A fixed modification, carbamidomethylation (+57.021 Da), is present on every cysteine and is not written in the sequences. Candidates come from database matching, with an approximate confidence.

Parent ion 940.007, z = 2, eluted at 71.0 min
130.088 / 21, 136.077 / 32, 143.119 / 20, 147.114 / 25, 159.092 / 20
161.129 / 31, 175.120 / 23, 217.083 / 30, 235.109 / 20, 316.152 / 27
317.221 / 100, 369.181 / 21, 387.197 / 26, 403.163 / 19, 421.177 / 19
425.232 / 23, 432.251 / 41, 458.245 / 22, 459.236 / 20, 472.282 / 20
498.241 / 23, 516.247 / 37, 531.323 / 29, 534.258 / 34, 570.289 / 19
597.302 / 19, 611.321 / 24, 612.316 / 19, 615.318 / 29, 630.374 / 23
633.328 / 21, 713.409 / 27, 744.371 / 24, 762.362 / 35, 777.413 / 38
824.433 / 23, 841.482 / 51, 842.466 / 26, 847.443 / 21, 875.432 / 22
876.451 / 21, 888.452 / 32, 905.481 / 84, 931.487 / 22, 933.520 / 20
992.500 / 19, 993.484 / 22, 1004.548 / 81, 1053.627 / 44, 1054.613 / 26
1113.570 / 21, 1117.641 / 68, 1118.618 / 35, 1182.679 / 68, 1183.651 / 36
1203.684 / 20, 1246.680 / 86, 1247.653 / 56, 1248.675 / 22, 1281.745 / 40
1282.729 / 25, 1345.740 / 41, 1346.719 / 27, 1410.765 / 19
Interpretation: unknown
Precursor neutral mass: 1877.999 Da

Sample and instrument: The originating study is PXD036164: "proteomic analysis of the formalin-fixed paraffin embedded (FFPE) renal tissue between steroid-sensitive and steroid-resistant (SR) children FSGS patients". Biological source: Homo sapiens. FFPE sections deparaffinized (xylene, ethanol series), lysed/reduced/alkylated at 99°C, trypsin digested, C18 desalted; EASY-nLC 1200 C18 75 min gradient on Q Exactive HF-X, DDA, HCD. Recorded for this sample: material: kidney biopsy, formalin-fixed paraffin-embedded; clinical group: focal segmental glomerulosclerosis (children). Proteolytic enzyme: trypsin. The technique used to fragment the peptides was HCD.